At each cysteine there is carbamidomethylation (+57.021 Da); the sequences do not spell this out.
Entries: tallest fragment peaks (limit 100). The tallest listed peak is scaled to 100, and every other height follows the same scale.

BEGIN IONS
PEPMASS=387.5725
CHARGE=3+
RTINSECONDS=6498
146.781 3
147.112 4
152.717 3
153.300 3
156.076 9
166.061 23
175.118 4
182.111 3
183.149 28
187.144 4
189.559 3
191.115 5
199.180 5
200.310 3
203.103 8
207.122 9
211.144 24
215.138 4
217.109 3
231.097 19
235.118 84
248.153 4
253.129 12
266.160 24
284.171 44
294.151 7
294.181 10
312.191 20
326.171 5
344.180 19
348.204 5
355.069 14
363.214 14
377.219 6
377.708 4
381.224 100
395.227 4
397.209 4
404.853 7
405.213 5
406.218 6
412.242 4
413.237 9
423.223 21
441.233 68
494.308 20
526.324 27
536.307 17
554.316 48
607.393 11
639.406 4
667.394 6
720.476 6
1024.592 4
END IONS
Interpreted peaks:
y1+ +K: 147.112
y2+ +H: 284.171
y3+ +P: 381.224
y3++: 191.115
y4+ +L: 494.308
y5+ +L: 607.393
y6+ +L: 720.476
b2+ +PL: 211.144
b3+ +T: 312.191
b4+ +E: 441.233
b5+ +L: 554.316
y2-H2O+: 266.160
y3-H2O+: 363.214
b3-H2O+: 294.181
b4-H2O+: 423.223
b5-H2O+: 536.307
a2+: 183.149
a4+: 413.237
a5+: 526.324
internal LT-CO: 187.144
internal TE-CO: 203.103
internal PH-CO: 207.122
internal LT: 215.138
internal TE: 231.097
internal PH: 235.118
internal LTE-H2O: 326.171
internal LTE: 344.180
internal LPH: 348.204
Top hit: PLTELLLPHK
Confidence in the match: very strong, 99%
Runners-up: none found
Modifications: none; Molecular formula: C55H93N13O14; Error: -0.7 ppm; Explained intensity: 81%; Observed mass: 1159.696 Da; Peptide ends: one end was not made by the enzyme; Stretches of unproven order: P1-L2

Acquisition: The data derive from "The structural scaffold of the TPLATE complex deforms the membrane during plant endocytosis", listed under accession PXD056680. The biological source of the sample is Arabidopsis thaliana. The study determines the structure and flexibility of the plant TPLATE endocytic complex by integrative structural approaches including crosslinking mass spectrometry. Digestion of the proteins employed trypsin.